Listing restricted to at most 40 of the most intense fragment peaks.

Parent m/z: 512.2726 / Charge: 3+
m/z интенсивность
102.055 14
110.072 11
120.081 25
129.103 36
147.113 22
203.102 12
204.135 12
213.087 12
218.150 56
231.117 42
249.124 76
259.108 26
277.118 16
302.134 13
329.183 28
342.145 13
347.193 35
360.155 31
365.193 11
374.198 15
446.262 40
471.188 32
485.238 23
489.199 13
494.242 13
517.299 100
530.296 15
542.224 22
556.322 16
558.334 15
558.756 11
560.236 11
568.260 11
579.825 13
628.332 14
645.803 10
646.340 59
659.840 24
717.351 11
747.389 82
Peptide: KVYFHTDAAQAVGK (toss-up, 60%)
Measured neutral mass: 1533.796 Da
Fragment matches:
mz,ion
110.072,immonium H
120.081,immonium F
129.103,y1-H2O
147.113,y1
204.135,y2
329.183,b5-H2O 2+
645.803,y12-NH3 2+
Likely co-fragmented peptide: EFTEAVEAK, 2+, precursor 512.25. Ions: y2 218.150, b2 277.118, y3 347.193, y4 446.262, y5 517.299, y6 646.340, y7 747.389

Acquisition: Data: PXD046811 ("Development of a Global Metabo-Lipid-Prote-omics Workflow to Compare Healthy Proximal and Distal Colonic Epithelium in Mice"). This one is from Mus musculus. Conditions of this sample: genotype: wild type; health: healthy. Peptides were generated by digestion with trypsin. Recorded with HCD fragmentation (instrument: Q Exactive HF-X).